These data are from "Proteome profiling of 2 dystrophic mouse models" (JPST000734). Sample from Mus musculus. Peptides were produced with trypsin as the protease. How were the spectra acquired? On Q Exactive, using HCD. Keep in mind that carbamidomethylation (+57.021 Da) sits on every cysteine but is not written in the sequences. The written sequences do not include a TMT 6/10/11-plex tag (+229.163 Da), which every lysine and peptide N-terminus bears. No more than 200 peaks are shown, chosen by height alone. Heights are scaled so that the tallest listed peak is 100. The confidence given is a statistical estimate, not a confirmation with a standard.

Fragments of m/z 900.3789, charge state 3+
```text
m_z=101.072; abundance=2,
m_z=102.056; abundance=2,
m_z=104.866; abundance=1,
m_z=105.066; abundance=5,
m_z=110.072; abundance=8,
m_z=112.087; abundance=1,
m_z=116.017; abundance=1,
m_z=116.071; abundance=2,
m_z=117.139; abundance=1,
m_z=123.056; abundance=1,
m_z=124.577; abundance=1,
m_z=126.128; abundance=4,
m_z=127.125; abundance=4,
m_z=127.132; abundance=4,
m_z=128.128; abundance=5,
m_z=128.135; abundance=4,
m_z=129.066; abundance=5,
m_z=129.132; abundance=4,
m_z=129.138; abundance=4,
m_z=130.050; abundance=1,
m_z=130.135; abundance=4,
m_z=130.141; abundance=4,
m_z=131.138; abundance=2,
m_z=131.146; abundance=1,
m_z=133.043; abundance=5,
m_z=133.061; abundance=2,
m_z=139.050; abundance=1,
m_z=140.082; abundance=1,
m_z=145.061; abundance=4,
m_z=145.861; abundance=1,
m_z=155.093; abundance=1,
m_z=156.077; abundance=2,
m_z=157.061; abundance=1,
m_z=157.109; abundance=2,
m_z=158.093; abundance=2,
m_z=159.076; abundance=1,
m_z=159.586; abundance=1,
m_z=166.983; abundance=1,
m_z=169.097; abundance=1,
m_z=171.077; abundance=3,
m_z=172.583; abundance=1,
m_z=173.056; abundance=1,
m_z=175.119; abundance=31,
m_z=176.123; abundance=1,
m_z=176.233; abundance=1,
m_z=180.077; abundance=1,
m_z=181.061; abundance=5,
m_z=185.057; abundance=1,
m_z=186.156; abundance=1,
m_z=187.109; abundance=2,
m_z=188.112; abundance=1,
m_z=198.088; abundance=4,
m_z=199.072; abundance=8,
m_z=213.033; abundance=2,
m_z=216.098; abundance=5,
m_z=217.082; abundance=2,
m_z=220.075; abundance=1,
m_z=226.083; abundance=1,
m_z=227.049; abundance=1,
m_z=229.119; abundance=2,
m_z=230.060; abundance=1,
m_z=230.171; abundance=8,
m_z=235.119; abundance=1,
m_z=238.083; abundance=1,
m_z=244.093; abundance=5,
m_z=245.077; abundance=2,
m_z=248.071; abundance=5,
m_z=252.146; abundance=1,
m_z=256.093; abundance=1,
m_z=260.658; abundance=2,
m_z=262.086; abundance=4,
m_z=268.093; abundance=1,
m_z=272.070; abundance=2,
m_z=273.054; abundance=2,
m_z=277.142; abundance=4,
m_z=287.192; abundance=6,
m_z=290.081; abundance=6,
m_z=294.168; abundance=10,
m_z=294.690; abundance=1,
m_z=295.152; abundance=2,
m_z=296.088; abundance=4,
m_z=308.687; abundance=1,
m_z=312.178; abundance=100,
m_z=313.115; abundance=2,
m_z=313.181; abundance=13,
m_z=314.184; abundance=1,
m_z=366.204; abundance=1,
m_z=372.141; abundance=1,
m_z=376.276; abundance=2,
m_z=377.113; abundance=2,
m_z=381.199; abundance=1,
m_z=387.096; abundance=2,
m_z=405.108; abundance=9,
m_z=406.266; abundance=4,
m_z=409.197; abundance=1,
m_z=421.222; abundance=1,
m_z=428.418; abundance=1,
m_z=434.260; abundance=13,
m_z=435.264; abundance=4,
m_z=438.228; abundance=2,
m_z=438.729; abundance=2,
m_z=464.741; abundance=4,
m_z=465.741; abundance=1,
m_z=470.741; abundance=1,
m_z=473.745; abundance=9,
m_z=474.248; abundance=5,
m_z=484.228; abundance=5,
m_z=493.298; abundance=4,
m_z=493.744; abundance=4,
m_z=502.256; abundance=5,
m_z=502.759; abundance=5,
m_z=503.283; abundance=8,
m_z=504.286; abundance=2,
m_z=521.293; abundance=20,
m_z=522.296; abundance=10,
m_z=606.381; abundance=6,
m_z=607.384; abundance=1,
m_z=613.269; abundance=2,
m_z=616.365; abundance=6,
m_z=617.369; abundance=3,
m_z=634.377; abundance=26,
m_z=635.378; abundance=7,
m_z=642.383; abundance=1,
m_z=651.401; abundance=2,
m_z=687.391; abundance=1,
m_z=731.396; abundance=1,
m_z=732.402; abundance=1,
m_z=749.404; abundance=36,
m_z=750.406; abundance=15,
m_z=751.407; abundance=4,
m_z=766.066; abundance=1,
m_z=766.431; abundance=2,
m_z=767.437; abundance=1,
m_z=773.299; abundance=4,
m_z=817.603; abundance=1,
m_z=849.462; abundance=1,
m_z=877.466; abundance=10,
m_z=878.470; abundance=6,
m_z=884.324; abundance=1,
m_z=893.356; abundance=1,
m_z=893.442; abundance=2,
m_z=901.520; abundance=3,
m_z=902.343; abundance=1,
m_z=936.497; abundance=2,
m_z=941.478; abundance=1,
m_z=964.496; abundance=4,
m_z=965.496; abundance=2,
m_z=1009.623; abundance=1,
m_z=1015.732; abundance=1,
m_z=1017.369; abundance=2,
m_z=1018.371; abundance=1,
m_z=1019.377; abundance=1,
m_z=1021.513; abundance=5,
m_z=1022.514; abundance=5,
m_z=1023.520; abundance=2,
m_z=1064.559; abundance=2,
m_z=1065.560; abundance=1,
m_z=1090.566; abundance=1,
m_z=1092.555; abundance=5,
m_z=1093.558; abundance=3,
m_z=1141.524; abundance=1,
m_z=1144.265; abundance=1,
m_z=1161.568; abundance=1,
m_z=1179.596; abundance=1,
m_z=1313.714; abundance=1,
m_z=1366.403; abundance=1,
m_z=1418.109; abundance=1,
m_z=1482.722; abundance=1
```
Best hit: GFSLDQSGASCEDVDECEGN[Deamidated]HR (confidence 0.99)
Modified residues: deamidation on N20; Share of listed intensity explained: 78%; Bonds covered: 17 of 21; Organism: Mus musculus; Neutral mass: 2698.115 Da; Order taken from the database: C11-V14, G19-N20
Peak assignments: 312.178 [y2] | 749.404 [b5] | 175.119 [y1] | 634.377 [b4] | 521.293 [b3] | 750.406 [b5 isotope] | 313.181 [y2 isotope] | 434.260 [b2] | 522.296 [b3 isotope] | 294.168 [y2-H2O] | 877.466 [b6] | 405.108 [int CED] | 110.072 [immonium H] | 503.283 [b3-H2O] | 230.171 [cleaved tag] | 635.378 [b4 isotope] | 878.470 [b6 isotope] | 606.381 [a4] | 287.192 [b1] | 616.365 [b4-H2O] | 290.081 [int CE] | 1021.513 [b8] | 133.043 [immonium C(cam)] | 1092.555 [b9] | 1022.514 [b8 isotope] | 244.093 [int DQ] | 129.066 [int GA] | 216.098 [int QS] | 128.128 [reporter] | 484.228 [y4] | 248.071 [int SC] | 262.086 [int CE-CO] | 751.407 [b5 2nd isotope] | 130.135 [reporter] | 128.135 [reporter] | 964.496 [b7] | 127.132 [reporter] | 198.088 [int QS-H2O] | 435.264 [b2 isotope] | 129.138 [reporter] | 127.125 [reporter] | 126.128 [reporter] | 145.061 [int SG] | 773.299 [y6] | 129.132 [reporter] | 493.298 [a3] | 406.266 [a2] | 130.141 [reporter] | 617.369 [b4-H2O isotope] | 1093.558 [b9 isotope] | 157.109 [y1-H2O] | 272.070 [int CE-H2O] | 245.077 [int ED] | 613.269 [y5] | 377.113 [int SCE] | 101.072 [immonium Q] | 295.152 [y2-NH3] | 1017.369 [y8] | 965.496 [b7 isotope] | 504.286 [b3-H2O isotope] | 102.056 [immonium E] | 936.497 [a7] | 131.138 [reporter] | 1023.520 [b8 2nd isotope] | 1064.559 [a9] | 387.096 [int CED-H2O] | 217.082 [int ED-CO] | 229.119 [int LD] | 158.093 [y1-NH3] | 1018.371 [y8 isotope] | 176.123 [y1 isotope] | 849.462 [a6] | 902.343 [y7] | 1161.568 [b10-H2O] | 1065.560 [a9 isotope] | 607.384 [a4 isotope] | 112.087 [immonium R-NH3] | 731.396 [b5-H2O] | 884.324 [y7-H2O] | 1019.377 [y8 2nd isotope] | 409.197 [y3-H2O] | 1179.596 [b10] | 159.076 [int AS] | 314.184 [y2 2nd isotope] | 230.060 [int SC-H2O] | 220.075 [int SC-CO] | 173.056 [int GN[Deamidated]] | 131.146 [reporter]